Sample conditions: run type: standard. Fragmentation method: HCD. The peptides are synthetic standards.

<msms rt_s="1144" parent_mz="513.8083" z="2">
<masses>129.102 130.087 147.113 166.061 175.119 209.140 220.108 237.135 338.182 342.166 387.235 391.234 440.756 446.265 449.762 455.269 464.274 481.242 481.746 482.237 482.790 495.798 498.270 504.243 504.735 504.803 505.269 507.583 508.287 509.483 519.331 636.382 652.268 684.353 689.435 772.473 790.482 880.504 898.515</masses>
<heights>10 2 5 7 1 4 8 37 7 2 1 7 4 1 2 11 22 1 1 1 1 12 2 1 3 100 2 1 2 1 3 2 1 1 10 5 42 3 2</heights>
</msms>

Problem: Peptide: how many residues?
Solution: Length: 9 residues.

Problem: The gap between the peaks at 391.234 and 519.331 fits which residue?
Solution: Gap of 128.097 observed, consistent with residue mass 128.095 for lysine (K).

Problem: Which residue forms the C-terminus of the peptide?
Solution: Lysine, symbol K.

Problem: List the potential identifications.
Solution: VHTGIKPFK (confident, 99%)

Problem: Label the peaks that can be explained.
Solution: 147.113 [y1]; 391.234 [y3]; 519.331 [y4]; 689.435 [y6]; 790.482 [y7]; 464.274 [y8^2+]; 237.135 [b2]; 338.182 [b3]; 508.287 [b5]; 636.382 [b6]; 880.504 [b8]; 440.756 [b8^2+]; 129.102 [y1-H2O]; 130.087 [y1-NH3]; 772.473 [y7-H2O]; 387.235 [y7-NH3^2+]; 455.269 [y8-H2O^2+]; 209.140 [a2]; 504.803 [p-H2O^2+]

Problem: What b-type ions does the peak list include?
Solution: b2, b3, b5, b6 and b8.

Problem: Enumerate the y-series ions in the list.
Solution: y1, y3, y4, y6, y7 and y8.

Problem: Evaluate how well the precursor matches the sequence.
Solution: theoretical_mz=513.8084; error=-0.1 ppm.